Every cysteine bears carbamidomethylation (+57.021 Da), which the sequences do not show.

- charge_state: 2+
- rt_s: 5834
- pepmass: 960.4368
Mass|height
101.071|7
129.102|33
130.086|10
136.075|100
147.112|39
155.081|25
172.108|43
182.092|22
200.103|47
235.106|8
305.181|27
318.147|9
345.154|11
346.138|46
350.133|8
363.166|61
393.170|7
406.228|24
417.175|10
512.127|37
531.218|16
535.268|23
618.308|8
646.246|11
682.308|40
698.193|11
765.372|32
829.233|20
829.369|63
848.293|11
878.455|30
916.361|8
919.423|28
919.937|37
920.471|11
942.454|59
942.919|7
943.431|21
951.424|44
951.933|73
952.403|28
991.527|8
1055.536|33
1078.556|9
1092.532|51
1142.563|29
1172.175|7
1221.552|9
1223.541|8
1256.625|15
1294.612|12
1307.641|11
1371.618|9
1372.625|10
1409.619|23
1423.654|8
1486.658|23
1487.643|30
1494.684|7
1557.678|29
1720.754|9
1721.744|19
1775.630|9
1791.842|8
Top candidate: QAYADDNSLLFM(ox)ETSAK
Confidence: 99%
Molecular formula: C82H126N20O31S; Error: -1.5 ppm; Explained intensity: 68%; Bond coverage: 14 of 16; Observed mass: 1918.859 Da; Order not shown by the fragments: S15-A16
Assigned peaks: 136.075 = immonium Y, 951.933 = p-NH3++, 829.369 = y7, 363.166 = b3, 942.454 = y8, 200.103 = b2, 346.138 = b3-NH3, 951.424 = p-H2O++, 172.108 = a2, 682.308 = y6, 147.112 = y1, 129.102 = y1-H2O, 1055.536 = y9, 765.372 = y7-CH4SO, 878.455 = y8-CH4SO, 1142.563 = y10, 305.181 = y3, 406.228 = y4, 535.268 = y5, 1486.658 = y13, 182.092 = b2-H2O, 531.218 = b5-H2O, 1256.625 = y11, 646.246 = b6-H2O, 1307.641 = y12-CH4SO, 848.293 = b8-NH3, 345.154 = b3-H2O, 417.175 = b4-NH3, 130.086 = y1-NH3, 1221.552 = b11-NH3, 1720.754 = y15, 235.106 = AY internal, 618.308 = y6-CH4SO, 1791.842 = y16, 350.133 = YAD internal, 101.071 = a1

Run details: The origin of the sample is Homo sapiens. Note that fragmentation was by HCD.